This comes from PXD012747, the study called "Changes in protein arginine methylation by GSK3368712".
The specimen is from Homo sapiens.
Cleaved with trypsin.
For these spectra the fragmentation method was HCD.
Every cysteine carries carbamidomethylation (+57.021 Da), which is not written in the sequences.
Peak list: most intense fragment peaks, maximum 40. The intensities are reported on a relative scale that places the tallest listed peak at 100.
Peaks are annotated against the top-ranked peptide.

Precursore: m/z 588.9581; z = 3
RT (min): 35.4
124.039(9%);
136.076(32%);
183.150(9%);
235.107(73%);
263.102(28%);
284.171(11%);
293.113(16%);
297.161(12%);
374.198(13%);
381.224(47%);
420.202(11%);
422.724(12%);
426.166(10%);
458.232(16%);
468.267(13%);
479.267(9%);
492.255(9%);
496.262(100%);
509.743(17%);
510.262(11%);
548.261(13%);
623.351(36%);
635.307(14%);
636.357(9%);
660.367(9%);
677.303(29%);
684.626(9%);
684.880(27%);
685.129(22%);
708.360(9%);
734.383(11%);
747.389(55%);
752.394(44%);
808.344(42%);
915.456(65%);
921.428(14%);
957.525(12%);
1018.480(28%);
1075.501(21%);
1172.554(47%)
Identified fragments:
- y4, 420.202
- y5 +Q, 548.261
- y6 +E, 677.303
- y7 +M, 808.344
- y8 +L, 921.428
- y9 +P, 1018.480
- y9^2+, 509.743
- y10 +G, 1075.501
- y11 +P, 1172.554
- y12^2+ +P, 635.307
- b6, 496.262
- b7^2+ +P, 297.161
- b9 +PG, 747.389
- b9^2+, 374.198
- b10^2+ +P, 422.724
- b11 +L, 957.525
- b11^2+, 479.267
- a6, 468.267
Best match: R[+14.0157]GGPGGPPGPLMEQMGGR 0.99
PTMs: methylation on R1; Calculated mass: 1763.8559 Da; Intensity explained: 48%; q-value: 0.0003; Protein match: RNA-binding protein EWS (EWSR1, Q01844); Location: 615-632